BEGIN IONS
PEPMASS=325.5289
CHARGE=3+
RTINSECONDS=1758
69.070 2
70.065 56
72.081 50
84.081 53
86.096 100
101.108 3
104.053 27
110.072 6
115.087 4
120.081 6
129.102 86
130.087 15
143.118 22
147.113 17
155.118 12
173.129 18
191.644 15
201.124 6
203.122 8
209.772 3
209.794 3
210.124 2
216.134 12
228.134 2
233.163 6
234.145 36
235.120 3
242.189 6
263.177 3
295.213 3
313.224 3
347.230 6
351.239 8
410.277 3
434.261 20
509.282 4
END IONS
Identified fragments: L/I immonium at 86.096, y1-18 at 129.102, P immonium at 70.065, K-17 immonium at 84.081, y2 at 234.145, M immonium at 104.053, y4 at 434.261, int SL-28 at 173.129, y1 at 147.113, y1-17 at 130.087, y2-18 at 216.134, y3 at 347.230, b2 at 242.189, int SL at 201.124, b3 at 313.224, K immonium at 101.108, b4 at 410.277, b3-18 at 295.213
Candidates, best first:
#1 LKAPMSLSK (confidence 0.99)
Error: +1.9 ppm
Intensity explained: 75%
Protein's organism: Toxoplasma gondii
Measured neutral mass: 973.565 Da
Residues the ladder does not order: L1-K2

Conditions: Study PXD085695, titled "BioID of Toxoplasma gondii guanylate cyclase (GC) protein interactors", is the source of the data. The sample was obtained from Toxoplasma gondii RH. Recorded for this sample: strain: RH; material: tachyzoites (purified from human foreskin fibroblasts); treatment: biotin 160 µM; time: 18 h; medium: D10 medium on human foreskin fibroblasts; extract: streptavidin pull-down of biotinylated proteins, on-bead trypsin digest. enzyme=trypsin. MS/MS acquired on Q Exactive.